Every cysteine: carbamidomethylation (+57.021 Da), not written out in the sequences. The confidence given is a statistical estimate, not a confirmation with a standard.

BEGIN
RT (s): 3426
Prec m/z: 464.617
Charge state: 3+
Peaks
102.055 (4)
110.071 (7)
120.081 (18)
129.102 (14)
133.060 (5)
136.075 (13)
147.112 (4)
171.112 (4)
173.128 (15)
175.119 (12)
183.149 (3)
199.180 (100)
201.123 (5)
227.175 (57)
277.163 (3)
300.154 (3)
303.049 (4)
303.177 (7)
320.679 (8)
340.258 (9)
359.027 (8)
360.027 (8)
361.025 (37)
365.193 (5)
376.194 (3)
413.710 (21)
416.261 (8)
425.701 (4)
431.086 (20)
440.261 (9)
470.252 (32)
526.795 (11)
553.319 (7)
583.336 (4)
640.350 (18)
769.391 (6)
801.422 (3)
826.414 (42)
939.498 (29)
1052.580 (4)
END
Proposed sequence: LLLLLGESHLQR
Match confidence: 99%
Other contenders: none in contention
Modifications: none
Molecular formula: C63H110N18O17
Bond coverage: 10 of 11
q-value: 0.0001
Marked peaks:
| m/z | ion |
|---|---|
| 175.119 | y1 |
| 303.177 | y2 |
| 416.261 | y3 |
| 553.319 | y4 |
| 277.163 | y4^2 |
| 640.350 | y5 |
| 320.679 | y5^2 |
| 769.391 | y6 |
| 826.414 | y7 |
| 413.710 | y7^2 |
| 939.498 | y8 |
| 470.252 | y8^2 |
| 1052.580 | y9 |
| 526.795 | y9^2 |
| 583.336 | y10^2 |
| 227.175 | b2 |
| 340.258 | b3 |
| 376.194 | y6-18^2 |
| 199.180 | a2 |
| 171.112 | int LG |
| 300.154 | int LGE |
| 102.055 | Imm-E |
| 110.071 | Imm-H |

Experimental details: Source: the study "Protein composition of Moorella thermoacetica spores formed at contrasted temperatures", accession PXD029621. In terms of species, the sample is from Moorella thermoacetica ATCC 39073. Recorded for this sample: strain: ATCC 39073; material: spores; treatment: sporulation at 55 °C; medium: meat liver agar; extract: total spore protein extract. Digestion enzyme: trypsin. Fragmentation was carried out by HCD, with Exactive Plus as the instrument.